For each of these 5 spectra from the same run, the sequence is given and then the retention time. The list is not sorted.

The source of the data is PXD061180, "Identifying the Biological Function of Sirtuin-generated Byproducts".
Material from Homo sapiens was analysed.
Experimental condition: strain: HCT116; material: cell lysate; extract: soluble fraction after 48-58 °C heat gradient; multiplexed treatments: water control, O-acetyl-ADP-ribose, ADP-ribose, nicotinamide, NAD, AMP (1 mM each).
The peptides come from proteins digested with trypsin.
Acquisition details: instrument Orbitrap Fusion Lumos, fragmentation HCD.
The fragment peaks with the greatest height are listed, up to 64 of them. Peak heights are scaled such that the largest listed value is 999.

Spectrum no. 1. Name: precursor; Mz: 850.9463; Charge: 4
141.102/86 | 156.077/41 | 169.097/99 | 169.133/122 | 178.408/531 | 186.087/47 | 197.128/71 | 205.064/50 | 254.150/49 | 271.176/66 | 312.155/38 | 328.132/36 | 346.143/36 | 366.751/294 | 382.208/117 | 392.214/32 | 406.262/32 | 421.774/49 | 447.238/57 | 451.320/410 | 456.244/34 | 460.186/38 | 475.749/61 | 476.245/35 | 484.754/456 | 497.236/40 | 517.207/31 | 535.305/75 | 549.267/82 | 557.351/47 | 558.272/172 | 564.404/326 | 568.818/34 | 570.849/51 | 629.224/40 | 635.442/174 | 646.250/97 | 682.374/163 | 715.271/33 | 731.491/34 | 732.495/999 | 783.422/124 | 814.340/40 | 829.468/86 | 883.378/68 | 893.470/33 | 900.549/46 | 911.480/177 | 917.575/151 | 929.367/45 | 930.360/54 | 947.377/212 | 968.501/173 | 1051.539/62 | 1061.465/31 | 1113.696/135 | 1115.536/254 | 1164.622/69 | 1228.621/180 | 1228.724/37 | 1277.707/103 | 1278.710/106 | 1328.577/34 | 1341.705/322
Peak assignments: 451.320 is y1 | 564.404 is y2 | 635.442 is y3 | 732.495 is y4 | 366.751 is y4++ | 917.575 is y6 | 1113.696 is y8 | 557.351 is y8++ | 1228.724 is y9 | 406.262 is b1 | 535.305 is b2 | 682.374 is b3 | 783.422 is b4 | 911.480 is b5 | 968.501 is b6 | 1115.536 is b7 | 1228.621 is b8 | 1341.705 is b9 | 900.549 is y6-NH3 | 893.470 is b5-H2O | 1051.539 is b7-CH4SO | 1164.622 is b8-CH4SO | 1277.707 is b9-CH4SO | 141.102 is PA-CO internal | 169.097 is PA internal | 169.133 is PV-CO internal | 186.087 is QG internal | 197.128 is PV internal | 205.064 is GM(ox) internal | 254.150 is PVG internal | 312.155 is VDP internal | 328.132 is PTM(ox)-H2O internal | 346.143 is PTM(ox) internal | 382.208 is PVGQ internal | 460.186 is PTM(ox)N internal | 517.207 is PTM(ox)NG internal | 646.250 is PTM(ox)NGE internal | 1278.710 is b9-CH4SO isotope
Interpretation: (tmtpro)-TEFTQGM(ox)ILPTM(ox)NGESVDPVGQPALK(tmtpro)
Chance of being right: 99%
Other candidates: none close
Retention time: 71.3 min

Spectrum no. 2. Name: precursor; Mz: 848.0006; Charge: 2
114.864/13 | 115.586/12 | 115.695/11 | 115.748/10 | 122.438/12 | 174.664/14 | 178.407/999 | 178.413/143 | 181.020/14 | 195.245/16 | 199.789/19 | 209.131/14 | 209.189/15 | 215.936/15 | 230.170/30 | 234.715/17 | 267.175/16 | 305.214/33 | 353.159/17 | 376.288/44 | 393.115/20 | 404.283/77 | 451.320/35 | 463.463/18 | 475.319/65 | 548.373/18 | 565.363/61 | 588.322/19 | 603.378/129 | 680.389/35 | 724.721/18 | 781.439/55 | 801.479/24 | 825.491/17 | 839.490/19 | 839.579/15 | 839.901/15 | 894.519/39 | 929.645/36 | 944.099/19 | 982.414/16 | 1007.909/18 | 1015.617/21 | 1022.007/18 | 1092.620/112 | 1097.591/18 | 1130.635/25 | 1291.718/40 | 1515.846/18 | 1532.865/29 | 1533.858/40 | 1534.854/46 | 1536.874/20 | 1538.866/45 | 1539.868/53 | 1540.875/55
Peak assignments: 451.320 is y1 | 565.363 is y2 | 680.389 is y3 | 781.439 is y4 | 894.519 is y5 | 1092.620 is y7 | 1291.718 is y9 | 404.283 is b1 | 475.319 is b2 | 603.378 is b3 | 801.479 is b5 | 1015.617 is b7 | 1130.635 is b8 | 376.288 is a1 | 839.490 is p-NH3++ | 305.214 is cleaved tag
Interpretation: (tmtpro)-VAQPTITDNK(tmtpro)
Chance of being right: 99%
Other candidates: none close
Retention time: 19.5 min

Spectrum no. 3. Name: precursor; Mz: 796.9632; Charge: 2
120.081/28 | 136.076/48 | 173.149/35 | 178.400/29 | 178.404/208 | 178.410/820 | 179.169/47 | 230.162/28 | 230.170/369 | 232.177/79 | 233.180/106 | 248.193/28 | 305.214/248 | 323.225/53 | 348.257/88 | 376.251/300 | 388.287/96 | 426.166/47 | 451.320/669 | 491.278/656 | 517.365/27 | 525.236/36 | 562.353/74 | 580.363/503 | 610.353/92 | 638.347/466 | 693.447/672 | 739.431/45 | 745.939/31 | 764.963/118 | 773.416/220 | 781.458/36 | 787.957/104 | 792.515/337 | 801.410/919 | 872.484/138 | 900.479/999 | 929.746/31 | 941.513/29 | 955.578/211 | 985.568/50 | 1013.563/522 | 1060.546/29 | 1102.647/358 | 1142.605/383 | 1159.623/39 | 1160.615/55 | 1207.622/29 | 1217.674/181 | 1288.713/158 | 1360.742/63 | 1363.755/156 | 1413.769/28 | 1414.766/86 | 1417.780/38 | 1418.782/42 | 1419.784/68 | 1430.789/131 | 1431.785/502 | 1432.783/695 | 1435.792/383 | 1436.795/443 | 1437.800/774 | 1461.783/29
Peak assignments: 451.320 is y1 | 580.363 is y2 | 693.447 is y3 | 792.515 is y4 | 955.578 is y5 | 1102.647 is y6 | 1217.674 is y7 | 376.251 is b1 | 491.278 is b2 | 638.347 is b3 | 801.410 is b4 | 900.479 is b5 | 1013.563 is b6 | 1142.605 is b7 | 562.353 is y2-H2O | 348.257 is a1 | 610.353 is a3 | 773.416 is a4 | 872.484 is a5 | 985.568 is a6 | 787.957 is p-H2O++ | 426.166 is DFY internal | 525.236 is DFYV internal | 120.081 is immonium F | 136.076 is immonium Y | 305.214 is cleaved tag
Interpretation: (tmtpro)-ADFYVLEK(tmtpro)
Chance of being right: 99%
Other candidates: none close
Retention time: 59.0 min

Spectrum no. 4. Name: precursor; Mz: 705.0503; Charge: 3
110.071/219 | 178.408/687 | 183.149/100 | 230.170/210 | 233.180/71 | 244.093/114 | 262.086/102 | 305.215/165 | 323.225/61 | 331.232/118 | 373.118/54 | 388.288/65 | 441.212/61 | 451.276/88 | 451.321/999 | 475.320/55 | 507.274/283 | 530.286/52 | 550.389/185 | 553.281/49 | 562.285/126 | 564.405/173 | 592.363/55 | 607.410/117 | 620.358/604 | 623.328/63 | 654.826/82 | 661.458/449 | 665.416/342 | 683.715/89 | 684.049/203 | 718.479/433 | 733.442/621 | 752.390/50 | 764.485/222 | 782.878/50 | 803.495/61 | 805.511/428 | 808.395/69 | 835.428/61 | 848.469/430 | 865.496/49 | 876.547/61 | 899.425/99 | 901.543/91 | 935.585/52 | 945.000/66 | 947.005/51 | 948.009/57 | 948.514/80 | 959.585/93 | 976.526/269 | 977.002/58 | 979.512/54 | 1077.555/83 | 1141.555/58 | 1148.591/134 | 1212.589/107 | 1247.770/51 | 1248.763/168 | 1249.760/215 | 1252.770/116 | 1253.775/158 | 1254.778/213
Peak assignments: 451.321 is y1 | 564.405 is y2 | 661.458 is y3 | 331.232 is y3++ | 718.479 is y4 | 805.511 is y5 | 876.547 is y6 | 507.274 is b2 | 620.358 is b3 | 733.442 is b4 | 848.469 is b5 | 976.526 is b6 | 592.363 is a3 | 244.093 is DQ internal | 262.086 is M(ox)N internal | 305.215 is cleaved tag
Interpretation: (tmtpro)-SDLIDQM(ox)NASGPIK(tmtpro)
Chance of being right: 99%
Other candidates: none close
Retention time: 36.8 min

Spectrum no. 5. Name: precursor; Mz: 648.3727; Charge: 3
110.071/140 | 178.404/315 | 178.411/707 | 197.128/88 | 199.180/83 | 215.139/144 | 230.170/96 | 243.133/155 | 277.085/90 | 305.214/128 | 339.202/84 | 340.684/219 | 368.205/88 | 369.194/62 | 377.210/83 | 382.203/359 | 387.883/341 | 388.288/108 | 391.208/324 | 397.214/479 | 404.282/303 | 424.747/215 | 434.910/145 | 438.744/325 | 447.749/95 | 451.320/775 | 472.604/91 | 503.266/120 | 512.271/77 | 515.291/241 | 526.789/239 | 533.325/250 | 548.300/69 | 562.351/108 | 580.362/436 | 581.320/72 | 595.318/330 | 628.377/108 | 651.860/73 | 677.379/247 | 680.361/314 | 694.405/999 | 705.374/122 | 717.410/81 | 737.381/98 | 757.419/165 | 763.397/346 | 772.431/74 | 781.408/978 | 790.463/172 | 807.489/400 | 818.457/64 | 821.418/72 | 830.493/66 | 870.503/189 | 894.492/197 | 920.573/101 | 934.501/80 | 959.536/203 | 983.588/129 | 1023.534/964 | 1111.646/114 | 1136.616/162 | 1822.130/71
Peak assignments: 451.320 is y1 | 580.362 is y2 | 694.405 is y3 | 807.489 is y4 | 920.573 is y5 | 404.282 is b1 | 533.325 is b2 | 680.361 is b3 | 781.408 is b4 | 894.492 is b5 | 1023.534 is b6 | 1136.616 is b7 | 562.351 is y2-H2O | 677.379 is y3-NH3 | 790.463 is y4-NH3 | 717.410 is b4-CH4SO | 763.397 is b4-H2O | 830.493 is b5-CH4SO | 959.536 is b6-CH4SO | 197.128 is TL-H2O internal | 215.139 is TL internal | 243.133 is LE internal | 277.085 is EM(ox) internal | 305.214 is cleaved tag
Interpretation: (tmtpro)-VEM(ox)TLEILNEK(tmtpro)
Chance of being right: 99%
Other candidates: none close
Retention time: 73.2 min